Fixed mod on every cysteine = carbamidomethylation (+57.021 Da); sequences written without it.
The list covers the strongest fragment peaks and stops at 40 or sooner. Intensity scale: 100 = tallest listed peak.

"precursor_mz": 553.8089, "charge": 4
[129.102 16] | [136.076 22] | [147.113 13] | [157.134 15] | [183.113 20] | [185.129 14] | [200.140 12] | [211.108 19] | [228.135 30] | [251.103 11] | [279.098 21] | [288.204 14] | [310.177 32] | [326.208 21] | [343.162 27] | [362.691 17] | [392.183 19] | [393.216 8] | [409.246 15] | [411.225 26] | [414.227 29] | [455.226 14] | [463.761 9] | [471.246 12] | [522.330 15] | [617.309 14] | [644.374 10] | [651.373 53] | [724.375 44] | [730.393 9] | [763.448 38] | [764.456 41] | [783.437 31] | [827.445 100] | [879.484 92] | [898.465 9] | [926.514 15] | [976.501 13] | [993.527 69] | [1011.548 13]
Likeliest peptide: no reliable match
Precursor neutral mass: 2211.206 Da

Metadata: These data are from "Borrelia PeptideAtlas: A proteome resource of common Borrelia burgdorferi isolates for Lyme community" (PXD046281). Sample: Borreliella burgdorferi. Conditions of this sample: run type: fraction series; strain: B31-5A4; extract: total proteome, high pH reversed-phase fractionation; fraction: fraction 12.